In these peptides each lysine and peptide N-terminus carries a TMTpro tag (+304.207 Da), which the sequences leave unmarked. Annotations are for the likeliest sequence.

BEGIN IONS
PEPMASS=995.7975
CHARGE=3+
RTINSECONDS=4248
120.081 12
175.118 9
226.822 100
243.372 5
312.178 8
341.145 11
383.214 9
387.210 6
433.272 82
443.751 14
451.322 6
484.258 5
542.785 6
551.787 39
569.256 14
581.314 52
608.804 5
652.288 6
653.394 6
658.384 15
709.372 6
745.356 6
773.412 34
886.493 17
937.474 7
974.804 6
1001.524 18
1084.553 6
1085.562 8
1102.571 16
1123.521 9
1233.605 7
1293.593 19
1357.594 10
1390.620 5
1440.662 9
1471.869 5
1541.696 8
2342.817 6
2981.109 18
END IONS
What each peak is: 175.118 y1 +R, 312.178 y2 +H, 383.214 y3 +A, 484.258 y4 +T, 581.314 y5 +P, 709.372 y6 +Q, 1123.521 y10, 1357.594 y12 +SM(+15.99), 433.272 b1 +Q, 658.384 b3 +PQ, 773.412 b4 +D, 886.493 b5 +I, 1001.524 b6 +D, 1102.571 b7 +T, 1233.605 b8 +M, 1293.593 y12-64, 1440.662 y13-64, 1084.553 b7-18, 341.145 internal PQD, 569.256 internal PQDID, 120.081 F immonium, 1085.562 b7-18 13C
Best candidate: QPQDIDTMFTFSM(+15.99)EGNNQPTAHR
Confidence in the match: 0.99
Other candidates: none in contention
Modified residues: oxidation on M13
Theoretical neutral mass: 2984.3717 Da
Precursor mass error: -0.4 ppm
Intensity explained: 60%
Backbone bonds with an ion: 15 of 22
Measured neutral mass: 2984.371 Da
Stretches of unproven order: P2-Q3, F9-F11, S12-M13, E14-N17

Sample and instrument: The digestion used trypsin. The measurements were made on Orbitrap Fusion Lumos.